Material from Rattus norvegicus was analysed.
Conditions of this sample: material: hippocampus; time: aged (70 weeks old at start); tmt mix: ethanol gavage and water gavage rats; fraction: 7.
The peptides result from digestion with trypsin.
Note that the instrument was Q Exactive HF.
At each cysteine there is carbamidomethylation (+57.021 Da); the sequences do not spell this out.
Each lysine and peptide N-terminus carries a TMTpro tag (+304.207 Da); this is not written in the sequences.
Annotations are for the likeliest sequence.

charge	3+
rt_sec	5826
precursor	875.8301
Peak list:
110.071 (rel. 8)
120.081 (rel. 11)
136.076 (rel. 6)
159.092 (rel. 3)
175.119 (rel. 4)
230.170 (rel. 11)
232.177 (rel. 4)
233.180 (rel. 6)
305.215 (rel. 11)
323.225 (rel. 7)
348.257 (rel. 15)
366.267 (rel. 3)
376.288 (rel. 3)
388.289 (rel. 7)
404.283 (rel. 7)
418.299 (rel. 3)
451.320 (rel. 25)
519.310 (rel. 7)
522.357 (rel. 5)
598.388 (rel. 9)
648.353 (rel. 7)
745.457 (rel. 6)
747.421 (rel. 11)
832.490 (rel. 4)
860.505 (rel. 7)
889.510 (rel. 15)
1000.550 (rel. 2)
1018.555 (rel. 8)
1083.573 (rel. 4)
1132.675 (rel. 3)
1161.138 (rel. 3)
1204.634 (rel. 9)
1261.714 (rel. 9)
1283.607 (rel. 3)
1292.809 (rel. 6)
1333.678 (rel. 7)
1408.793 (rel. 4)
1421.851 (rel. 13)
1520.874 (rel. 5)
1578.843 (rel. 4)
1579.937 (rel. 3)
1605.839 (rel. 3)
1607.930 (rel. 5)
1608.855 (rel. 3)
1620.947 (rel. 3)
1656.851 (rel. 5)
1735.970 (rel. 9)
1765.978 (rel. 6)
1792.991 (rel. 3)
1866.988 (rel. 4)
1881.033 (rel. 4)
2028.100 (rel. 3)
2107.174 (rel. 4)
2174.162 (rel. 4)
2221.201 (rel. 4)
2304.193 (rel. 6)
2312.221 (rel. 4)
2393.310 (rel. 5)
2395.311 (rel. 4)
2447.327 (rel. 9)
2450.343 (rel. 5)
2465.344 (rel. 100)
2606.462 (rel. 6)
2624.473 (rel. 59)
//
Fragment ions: y(1)+ +K 451.320, y(2)+ +F 598.388, y(3)+ +F 745.457, y(4)+ +S 832.490, y(5)+ +G 889.510, y(6)+ +E 1018.555, y(7)+ +W 1204.634, y(8)+ +E 1333.678, y(9)+ +K 1765.978, y(12)+ +EVI 2107.174, b(1)+ +V 404.283, b(2)+ +D 519.310, b(3)+ +E 648.353, b(4)+ +V 747.421, b(5)+ +I 860.505, b(6)+ +K 1292.809, b(7)+ +E 1421.851, b(8)+ +W 1607.930, b(11)+ +EGS 1881.033, b(12)+ +F 2028.100, y(6)-H2O+ 1000.550, a(1)+ 376.288, a(8)+ 1579.937, imm F 120.081, imm W 159.092, whole tag 305.215
Peptide call: VDEVIKEWEGSFFK
Certainty: near certain, 99%
Modifications: only the fixed ones
Elemental formula: C105[13C]21H192N20[15N]6O33
Error: +0.5 ppm
Share of listed intensity explained: 36%
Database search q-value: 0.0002